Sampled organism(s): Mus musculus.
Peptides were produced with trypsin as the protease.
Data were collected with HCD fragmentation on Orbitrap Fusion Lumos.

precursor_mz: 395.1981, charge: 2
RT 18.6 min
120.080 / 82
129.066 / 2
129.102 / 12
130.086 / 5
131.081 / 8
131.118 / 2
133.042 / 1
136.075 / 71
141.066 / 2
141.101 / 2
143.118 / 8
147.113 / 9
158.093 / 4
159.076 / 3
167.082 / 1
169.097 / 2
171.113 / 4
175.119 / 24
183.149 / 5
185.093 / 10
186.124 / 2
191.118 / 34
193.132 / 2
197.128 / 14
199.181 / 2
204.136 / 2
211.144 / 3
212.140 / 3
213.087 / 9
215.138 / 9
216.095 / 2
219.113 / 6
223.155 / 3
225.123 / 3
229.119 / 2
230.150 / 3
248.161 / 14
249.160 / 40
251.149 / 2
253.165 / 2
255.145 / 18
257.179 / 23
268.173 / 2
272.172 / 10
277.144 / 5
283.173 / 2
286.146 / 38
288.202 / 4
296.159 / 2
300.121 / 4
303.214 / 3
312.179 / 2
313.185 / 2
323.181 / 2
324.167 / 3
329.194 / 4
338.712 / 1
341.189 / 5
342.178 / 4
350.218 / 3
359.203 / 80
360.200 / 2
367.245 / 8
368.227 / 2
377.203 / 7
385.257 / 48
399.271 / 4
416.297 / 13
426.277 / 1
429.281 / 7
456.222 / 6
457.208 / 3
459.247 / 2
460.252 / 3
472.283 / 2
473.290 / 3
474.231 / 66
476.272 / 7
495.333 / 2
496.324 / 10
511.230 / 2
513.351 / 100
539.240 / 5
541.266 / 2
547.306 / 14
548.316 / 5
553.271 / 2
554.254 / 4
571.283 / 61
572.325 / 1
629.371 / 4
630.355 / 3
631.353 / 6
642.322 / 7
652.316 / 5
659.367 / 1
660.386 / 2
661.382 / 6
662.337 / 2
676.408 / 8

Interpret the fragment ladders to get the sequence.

The precursor at m/z 395.1981, charge 2+, has a neutral mass of 788.382 Da.

y ions in order from the C-terminus, measured from water plus a proton (19.018):
y1 175.119: +156.101 = R
y2 272.172: +97.053 = P
y3 359.203: +87.031 = S
y4 474.231: +115.028 = D
y5 571.283: +97.052 = P
y6 642.322: +71.039 = A
Spacing between the final y ion and MH+: 147.07 = F

FAPDSPR, calculated mass 788.382 Da, is the peptide that was matched.

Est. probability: 0.99
Ion assignments: {"y1": 175.119, "y2": 272.172, "y3": 359.203, "y4": 474.231, "y5": 571.283, "y5^2": 286.146, "y6": 642.322, "b2": 219.113, "y1-17": 158.093, "y2-17": 255.145, "y3-17": 342.178, "y4-18": 456.222, "y4-17": 457.208, "y5-18": 553.271, "y5-17": 554.254, "a2": 191.118, "AP-28 internal": 141.101, "SP-18 internal": 167.082, "AP internal": 169.097, "SP internal": 185.093, "PD internal": 213.087, "PDS internal": 300.121, "Imm-F": 120.080}